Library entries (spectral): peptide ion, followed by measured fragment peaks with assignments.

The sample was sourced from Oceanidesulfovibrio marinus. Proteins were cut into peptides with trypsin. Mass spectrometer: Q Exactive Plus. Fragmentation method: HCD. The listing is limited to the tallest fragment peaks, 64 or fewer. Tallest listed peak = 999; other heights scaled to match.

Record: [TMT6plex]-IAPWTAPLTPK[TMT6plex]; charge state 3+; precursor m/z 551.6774
110.071 16
120.081 53
136.075 16
137.836 29
137.843 22
141.102 21 int. AP-CO
159.091 14 imm. W
169.097 33 int. AP
183.149 276 int. PL-CO
211.144 298 int. PL
215.139 51 int. LT
230.170 122 whole tag
237.167 144 y2++
239.095 21
256.175 15
268.165 42
278.686 62 y3-H2O++
284.139 17 int. PW
284.196 13
287.691 39 y3++
294.180 25 int. PLT-H2O
301.660 14
312.191 202 int. PLT
315.259 30 a1
332.205 55
335.217 16
341.209 18
343.253 100 b1
349.214 33
355.069 15
365.238 20
376.275 219 y1
376.735 18
383.228 14 int. TAPL
383.754 91 y5-H2O++
386.295 17 a2
390.733 44
392.759 67 y5++
399.738 30
414.290 339 b2
426.252 94
472.324 28
473.328 999 y2
473.368 14
511.343 28 b3
530.348 18
556.365 41 y3-H2O
574.375 256 y3
580.364 22
651.401 187
669.416 60
687.460 62 y4
697.422 115 b4
754.439 28
766.502 28 y5-H2O
770.474 22 a5
780.459 135 b5-H2O
784.512 200 y5
797.478 13
798.470 151 b5
825.481 20
841.512 46 a6
851.497 53 b6-H2O
869.507 224 b6
Certainty: very high, 99%

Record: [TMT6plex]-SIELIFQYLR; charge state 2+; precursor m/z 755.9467
101.071 104 imm. Q
112.087 57 imm. R-NH3
120.081 385 imm. F
136.076 418 imm. Y
156.113 71
158.092 142 y1-NH3
165.102 67
175.119 999 y1
176.159 129
182.080 52
188.159 114
188.980 111
188.991 88
189.106 66
189.116 82
202.071 48
230.170 741 whole tag
239.211 43
243.134 47 int. IE
249.159 70 int. YL-CO
271.175 203 y2-NH3
274.085 46
276.133 229 int. FQ
277.154 64 int. YL
288.203 93 y2
289.207 118 a1
301.660 80
301.679 58
316.200 45
317.202 587 b1
326.172 48
376.275 144
393.252 130
402.291 131 a2
430.286 289 b2
434.238 200 y3-NH3
439.195 45 int. FQY
451.265 62 y3
466.786 104
531.335 56 a3
556.239 54
559.328 464 b3
579.323 63 y4
612.344 55
672.413 603 b4
717.451 49
726.393 156 y5
746.940 154 precursor-H2O++
747.441 215 precursor-H2O++ M+1
785.497 764 b5
805.476 47
839.479 149 y6
932.567 247 b6
952.557 282 y7
1032.621 43 a7
1060.621 235 b7
1081.606 232 y8
1194.685 227 y9
1223.688 143 b8
1281.724 304
1335.732 124
1336.746 140
1352.758 754
1353.757 908
Certainty: very high, 99%

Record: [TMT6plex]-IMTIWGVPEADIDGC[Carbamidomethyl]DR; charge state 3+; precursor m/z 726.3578
102.055 60 imm. E
104.053 69 imm. M
110.071 65
120.081 344
136.075 569
159.091 206 imm. W
175.119 124 y1
183.149 251
199.107 163
203.118 42
211.144 156
227.102 254
230.170 260 whole tag
244.108 41
245.076 174
248.180 42
251.102 56
251.120 59
279.097 195
298.139 112 int. PEA
299.061 115
329.238 72
343.254 63 b1
359.029 55
360.709 61
376.275 705
396.228 163
408.139 162
413.166 96 int. PEAD
444.754 208
489.233 269
491.302 703
507.197 249 y4
507.315 58
574.236 197 y10++
575.341 148 b3
591.369 134
618.276 65
622.223 105 y5
622.342 644
688.425 241 b4
720.412 429
735.308 109 y6
743.433 49
763.456 41
769.411 327
790.448 48
791.449 999
802.470 92
850.336 69 y7
860.416 46
874.507 69 b5
888.502 57
898.452 89
921.372 169 y8
931.531 411 b6
973.589 44
1001.586 318
1005.528 41
1013.479 110
1030.596 128 b7
1050.417 65 y9
1147.467 287 y10
1176.541 69
Certainty: very high, 99%

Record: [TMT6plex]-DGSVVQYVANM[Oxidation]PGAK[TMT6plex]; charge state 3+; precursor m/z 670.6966
101.071 51 imm. Q
110.071 35
136.075 502 imm. Y
170.092 28
175.119 43
181.060 52
186.086 28 int. AN
220.410 30
228.134 70 int. VQ
230.113 35
230.170 178 whole tag
235.144 35 int. YV-CO
248.180 41
262.085 96 int. NM[Oxidation]
263.138 31 int. YV
269.124 25
285.154 25 int. VAN
301.196 189 y4++
333.122 57 int. ANM[Oxidation]
342.715 22 y5-CH4SO++
344.196 178
374.714 51 y5++
376.275 248 y1
391.197 22 int. VQY
408.226 113
414.290 28
426.742 32
432.189 22 int. VANM[Oxidation]
447.312 82 y2
458.767 21
489.251 36 b3
489.757 212
504.333 178 y3
533.238 32
539.291 67
560.322 22 a4
572.323 21
588.318 237 b4
600.387 24
601.386 999 y4
628.422 31
638.370 265
643.687 115
649.026 29
649.362 188 precursor-CH4SO+++
661.837 25
673.349 91
684.422 42 y5-CH4SO
687.386 175 b5
696.343 79
705.349 83
748.422 35 y5
772.477 29
798.468 39 y6-CH4SO
815.445 409 b6
829.428 21
852.476 25
862.466 49 y6
869.503 65 y7-CH4SO
933.499 47 y7
978.508 196 b7
1077.576 91 b8
1148.615 37 b9
1262.657 29 b10
Certainty: very high, 99%

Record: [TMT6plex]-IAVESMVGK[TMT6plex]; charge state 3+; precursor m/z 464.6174
102.055 44 imm. E
104.053 283 imm. M
110.071 14
120.081 27
136.075 12
143.081 30
149.045 14
157.097 10 int. VG
167.055 24
170.081 11
175.119 14
181.061 17
191.085 35 int. SM-CO
198.076 15
199.071 29
203.121 36 int. MV-CO
219.080 24 int. SM
223.064 28
225.043 10
230.170 110 whole tag
231.116 11 int. MV
248.180 13
266.686 37 y3++
274.187 26
315.259 20 a1
321.704 17
343.014 34
343.253 57 b1
356.215 41
359.028 57
359.212 13
360.028 58
361.025 287
365.217 15
376.275 124 y1
383.736 34
414.291 130 b2
415.231 16
429.088 11
431.086 119
432.294 36
433.297 999 y2
447.119 12
472.296 14
485.364 16 a3
513.359 158 b3
531.361 15
532.365 334 y3
614.407 16 a4
619.367 10
641.400 10
642.402 206 b4
663.405 23 y4
701.439 22 a5
711.423 196 b5-H2O
728.430 16
729.434 343 b5
732.405 11
750.438 20 y5
814.470 11
832.480 30 a6
842.464 61 b6-H2O
860.474 90 b6
Certainty: very high, 99%

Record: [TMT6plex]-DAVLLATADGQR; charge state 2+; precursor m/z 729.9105
110.072 67
136.076 27
158.092 37 y1-NH3
173.149 41
175.119 243 y1
176.159 37
182.354 30
182.472 34
183.149 31
186.087 31 int. GQ
230.170 409 whole tag
232.140 36
248.180 178
273.212 34
301.675 28
325.161 33
326.146 49
331.217 165
345.196 203 b1
359.212 711
359.238 27
360.198 999 y3
371.239 29
376.275 159
388.240 37 a2
416.234 147 b2
433.296 33
458.200 27 y4-NH3
487.308 55 a3
510.786 24
515.302 259 b3
550.332 29
569.351 41
586.412 185
596.360 30
628.386 284 b4
631.400 28
647.312 59 y6
687.460 304
707.420 44
708.399 33
711.387 24
718.348 96 y7
720.430 59
720.904 102 precursor-H2O++
741.470 197 b5
771.408 232
802.489 43
812.508 149 b6
831.433 101 y8
832.417 49
872.457 55
885.437 31
889.518 78
895.546 26 b7-H2O
913.560 39 b7
944.514 131 y9
966.579 39 b8-H2O
1043.582 65 y10
1099.639 380
1114.624 94 y11
1229.656 47
1299.735 36
1300.705 142
Certainty: very high, 99%